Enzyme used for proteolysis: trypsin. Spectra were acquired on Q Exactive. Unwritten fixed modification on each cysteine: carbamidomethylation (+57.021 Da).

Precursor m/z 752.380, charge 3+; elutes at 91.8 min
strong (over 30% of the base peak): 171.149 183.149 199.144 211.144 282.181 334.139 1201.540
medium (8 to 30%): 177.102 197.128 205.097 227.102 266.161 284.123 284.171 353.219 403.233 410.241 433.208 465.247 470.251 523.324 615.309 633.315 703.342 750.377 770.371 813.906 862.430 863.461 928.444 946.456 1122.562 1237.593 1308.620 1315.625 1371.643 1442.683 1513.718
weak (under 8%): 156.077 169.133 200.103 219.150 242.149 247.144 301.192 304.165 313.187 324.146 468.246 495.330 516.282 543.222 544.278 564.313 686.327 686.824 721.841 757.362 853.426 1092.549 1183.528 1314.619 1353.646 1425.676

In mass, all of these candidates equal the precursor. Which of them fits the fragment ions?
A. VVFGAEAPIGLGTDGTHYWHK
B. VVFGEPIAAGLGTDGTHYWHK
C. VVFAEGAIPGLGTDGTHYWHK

Answer: B
The b and y ions that match come to 11 for A, 17 for B and 10 for C.

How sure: near certain, 99%
Peak assignments: a2 = 171.15, b2 = 199.14, int PI-CO = 183.15, int PIA = 282.18, y10 = 1201.54, int FGE = 334.14, int PI = 211.14, y12 = 1371.64, int FG = 205.10, y13 = 1442.68, y14 = 1513.72, y16 2+ = 862.43, y7 = 928.44, int GEP = 284.12, y4 = 633.32, y2 = 284.17, int PIAA = 353.22, int VFGE = 433.21, int PIAAGL = 523.32, y3 = 470.25, int EP = 227.10, y11 isotope = 1315.63, y15 2+ = 813.91, y5 = 770.37, b4 = 403.23, int FG-CO = 177.10, y2-H2O = 266.16, int PIAAG = 410.24, y18-H2O 2+ = 946.46, y13 2+ = 721.84, int IAAG = 313.19, int VFG = 304.17, y11 = 1314.62, int WH = 324.15, y14 2+ = 757.36, y10-H2O = 1183.53, y12 2+ isotope = 686.82, y12-H2O = 1353.65, int AGL = 242.15, int VF = 247.14, int VF-CO = 219.15, y12 2+ = 686.33, int AAG = 200.10